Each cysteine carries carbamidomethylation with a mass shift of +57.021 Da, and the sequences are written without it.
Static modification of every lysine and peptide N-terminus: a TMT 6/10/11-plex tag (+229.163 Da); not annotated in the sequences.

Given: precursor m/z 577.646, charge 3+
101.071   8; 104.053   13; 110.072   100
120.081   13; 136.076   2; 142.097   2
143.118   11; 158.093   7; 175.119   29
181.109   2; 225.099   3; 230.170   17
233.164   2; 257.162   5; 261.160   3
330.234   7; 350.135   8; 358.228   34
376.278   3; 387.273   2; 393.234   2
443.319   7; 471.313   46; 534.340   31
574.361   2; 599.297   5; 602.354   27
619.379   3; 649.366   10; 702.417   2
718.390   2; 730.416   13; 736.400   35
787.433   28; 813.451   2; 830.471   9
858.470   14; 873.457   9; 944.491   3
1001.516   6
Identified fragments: 175.119 is y1, 387.273 is y3, 534.340 is y4, 649.366 is y5, 736.400 is y6, 873.457 is y7, 944.491 is y8, 1001.516 is y9, 358.228 is b1, 471.313 is b2, 602.354 is b3, 730.416 is b4, 787.433 is b5, 858.470 is b6, 599.297 is b9^2+, 158.093 is y1-17, 257.162 is y2-17, 718.390 is y6-18, 330.234 is a1, 443.319 is a2, 574.361 is a3, 702.417 is a4, 830.471 is a6, 225.099 is int HS, 233.164 is int FI-28, 261.160 is int FI, 350.135 is int SDF, 101.071 is immonium Q, 104.053 is immonium M, 110.072 is immonium H, 120.081 is immonium F, 230.170 is whole tag
Putative peptide: QIMQGAHSDFIVR (prob. 99%)
PTMs: only the fixed ones | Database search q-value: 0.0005 | Species: Homo sapiens | Stretches of unproven order: I11-V12

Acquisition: The material is from Homo sapiens. Lysate mix (HEK293, K-562, placenta, HepG2) incubated with kinobeads and inhibitor dose series (30 uM start, 5-fold dilution); TMT labelled, no offline fractionation, Orbitrap LC-MS/MS. Recorded for this sample: material: lysate mix of HEK293, K-562, HepG2 cells and placenta; method: kinobeads pull-down, TMT labelled. Proteins were digested with trypsin.